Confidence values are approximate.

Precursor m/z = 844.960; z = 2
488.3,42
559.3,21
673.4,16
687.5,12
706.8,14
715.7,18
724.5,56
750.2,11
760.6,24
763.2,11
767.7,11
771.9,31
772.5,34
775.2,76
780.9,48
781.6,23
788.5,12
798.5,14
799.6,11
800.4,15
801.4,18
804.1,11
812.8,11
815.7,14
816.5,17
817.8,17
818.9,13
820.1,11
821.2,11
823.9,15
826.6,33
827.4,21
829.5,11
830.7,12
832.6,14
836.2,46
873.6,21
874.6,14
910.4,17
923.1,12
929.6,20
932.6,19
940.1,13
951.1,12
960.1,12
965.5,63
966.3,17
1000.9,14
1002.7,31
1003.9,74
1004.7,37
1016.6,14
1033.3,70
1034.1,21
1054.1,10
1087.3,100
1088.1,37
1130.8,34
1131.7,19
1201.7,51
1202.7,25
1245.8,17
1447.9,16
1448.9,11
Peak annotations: 488.3 y4, 673.4 y6 +GK, 760.6 y7 +S, 873.6 y8 +L, 1002.7 y9 +E, 1130.8 y10 +K, 1245.8 y11 +D, 1447.9 y13 +SD, 724.5 y13^2, 559.3 b5, 687.5 b6 +K, 816.5 b7 +E, 929.6 b8 +L, 1016.6 b9 +S, 1201.7 b11 +GK, 798.5 b7-H2O, 788.5 y14^2 or a7, 836.2 precursor-H2O^2, 874.6 y8 13C, 1131.7 y10 13C, 1202.7 b11 13C, 1448.9 y13 13C
Best hit: LKSDDKELSGKPLMK
P(correct): 99%
Modified residues: none
Elemental formula: C73H129N19O24S
Bond coverage: 8 of 14
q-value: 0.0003
Protein match: Elongation factor Tu, chloroplastic (CHLRE_12g516200v5, A8JHX9)
Protein's organism: Chlamydomonas reinhardtii
Measured neutral mass: 1687.905 Da

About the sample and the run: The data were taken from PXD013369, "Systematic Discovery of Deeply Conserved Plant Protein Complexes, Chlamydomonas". Species of origin: Chlamydomonas reinhardtii. Sample conditions: run type: fraction series; strain: UTEX 2337 (cell wall-less); material: whole cells; extract: nuclear extract (CelLytic PN kit); method: size exclusion fractionation (BioSep-SEC-s4000), Orbitrap Fusion; fraction: 34. Cleaved with trypsin. Fragment m/z values are accurate only to about 0.5.